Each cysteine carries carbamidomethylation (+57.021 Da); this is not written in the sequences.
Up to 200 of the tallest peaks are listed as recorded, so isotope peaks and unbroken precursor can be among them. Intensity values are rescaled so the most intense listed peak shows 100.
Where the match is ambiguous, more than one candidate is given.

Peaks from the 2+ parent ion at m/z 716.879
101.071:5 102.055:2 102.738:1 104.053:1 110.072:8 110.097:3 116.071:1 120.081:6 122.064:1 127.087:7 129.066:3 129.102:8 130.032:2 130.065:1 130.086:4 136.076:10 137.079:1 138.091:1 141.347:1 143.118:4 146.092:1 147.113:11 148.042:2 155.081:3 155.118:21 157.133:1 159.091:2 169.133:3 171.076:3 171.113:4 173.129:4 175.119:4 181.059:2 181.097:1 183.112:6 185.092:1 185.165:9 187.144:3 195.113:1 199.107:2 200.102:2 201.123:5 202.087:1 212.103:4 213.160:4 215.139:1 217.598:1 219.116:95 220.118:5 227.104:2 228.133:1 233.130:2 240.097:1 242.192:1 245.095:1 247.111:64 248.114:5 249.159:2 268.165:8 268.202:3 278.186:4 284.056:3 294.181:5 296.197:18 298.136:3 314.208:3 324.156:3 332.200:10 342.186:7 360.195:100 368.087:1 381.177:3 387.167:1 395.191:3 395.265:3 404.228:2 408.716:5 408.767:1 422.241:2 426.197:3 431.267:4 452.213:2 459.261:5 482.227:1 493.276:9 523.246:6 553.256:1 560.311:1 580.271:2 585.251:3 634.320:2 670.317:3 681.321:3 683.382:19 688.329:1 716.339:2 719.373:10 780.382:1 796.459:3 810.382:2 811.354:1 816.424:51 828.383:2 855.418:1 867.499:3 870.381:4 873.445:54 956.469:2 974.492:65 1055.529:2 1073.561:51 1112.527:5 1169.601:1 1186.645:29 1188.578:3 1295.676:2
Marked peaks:
360.20	b3
219.12	a2
974.49	y9
247.11	b2
873.45	y8
816.42	y7
1073.56	y10
1186.65	y11
296.20	b3-CH4SO
147.11	y1
719.37	y6
332.20	a3
493.28	y4
185.17	int VI-CO
129.10	y1-H2O
127.09	int GP-CO
342.19	b3-H2O
120.08	imm F
183.11	b2-CH4SO
294.18	y2
408.72	y7^2
248.11	b2+i
220.12	a2+i
101.07	imm Q
459.26	b4
201.12	int VT
130.09	y1-NH3
431.27	a4
213.16	int VI
173.13	int VT-CO
324.16	int PPE
155.08	int GP
395.27	b4-CH4SO
395.19	int PPEA
426.20	int PEAQ
670.32	int PPEAQF
381.18	int GPPE
314.21	int IVT
422.24	y3
102.06	imm E
199.11	int PE-CO
200.10	int AQ
404.23	y3-H2O
227.10	int PE
560.31	b5
104.05	imm M
195.11	int PP
Best candidate: M(+15.99)VIVTGPPEAQFK
How sure: 0.99
Modifications: oxidation on M1
Cleavages seen: 10 of 12
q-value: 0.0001
Taxon: Danio rerio
Residues the ladder does not order: M1-V2, P8-E9

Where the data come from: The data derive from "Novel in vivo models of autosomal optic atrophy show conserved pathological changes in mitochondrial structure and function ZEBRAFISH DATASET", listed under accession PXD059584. Sample organism: Danio rerio. The study tests how loss of Opa1, the gene behind autosomal optic atrophy, affects mitochondrial proteins in vivo, using zebrafish opa1 crispant larvae. Heads of opa1 crispant and buffer-injected control larvae at about 123 hours post fertilisation were compared by label-free proteomics. The sample: material: larval heads. The protease here was trypsin. Recorded on Q Exactive. These are deconvoluted peaks, so an ion of higher charge, the precursor included, can appear at its 1+ m/z.